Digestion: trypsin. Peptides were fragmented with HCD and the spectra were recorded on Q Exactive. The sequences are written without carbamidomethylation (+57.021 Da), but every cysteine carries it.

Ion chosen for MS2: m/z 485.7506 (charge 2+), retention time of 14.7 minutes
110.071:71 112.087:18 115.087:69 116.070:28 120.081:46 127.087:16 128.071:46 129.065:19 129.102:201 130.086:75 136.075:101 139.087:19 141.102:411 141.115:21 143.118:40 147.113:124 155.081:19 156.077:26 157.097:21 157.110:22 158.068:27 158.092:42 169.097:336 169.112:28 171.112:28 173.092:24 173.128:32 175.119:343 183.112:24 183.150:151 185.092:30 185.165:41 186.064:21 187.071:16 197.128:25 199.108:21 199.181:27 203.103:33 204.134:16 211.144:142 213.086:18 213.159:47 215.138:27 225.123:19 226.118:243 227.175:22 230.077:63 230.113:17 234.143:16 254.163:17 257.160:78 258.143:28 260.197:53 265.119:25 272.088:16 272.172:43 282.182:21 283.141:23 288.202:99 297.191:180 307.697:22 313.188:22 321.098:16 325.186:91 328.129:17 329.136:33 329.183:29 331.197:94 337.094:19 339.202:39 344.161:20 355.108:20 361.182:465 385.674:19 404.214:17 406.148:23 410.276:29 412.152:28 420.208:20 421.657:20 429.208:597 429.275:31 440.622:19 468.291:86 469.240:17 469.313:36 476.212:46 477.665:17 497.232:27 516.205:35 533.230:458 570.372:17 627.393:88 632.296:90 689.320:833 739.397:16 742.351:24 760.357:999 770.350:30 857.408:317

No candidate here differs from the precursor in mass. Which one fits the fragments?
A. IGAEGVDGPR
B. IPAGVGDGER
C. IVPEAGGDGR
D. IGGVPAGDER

IPAGVGDGER, listed as B.

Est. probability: 99%
Peak identities: 112.087 -> imm. R-NH3, 129.065 -> int AG, 129.102 -> int GV-CO, 141.102 -> int PA-CO, 157.097 -> int GV, 157.110 -> y1-H2O+, 158.092 -> y1-NH3+, 169.097 -> int PA, 175.119 -> y1+, 183.150 -> a2+, 187.071 -> int GE, 211.144 -> b2+, 226.118 -> int PAG, 230.077 -> int GDG, 282.182 -> b3+, 325.186 -> int PAGV, 339.202 -> b4+, 361.182 -> y3+, 420.208 -> y9-H2O++, 429.208 -> y9++, 476.212 -> y4+, 497.232 -> int PAGVGD, 516.205 -> y5-NH3+, 533.230 -> y5+, 632.296 -> y6+, 689.320 -> y7+, 742.351 -> y8-H2O+, 760.357 -> y8+, 857.408 -> y9+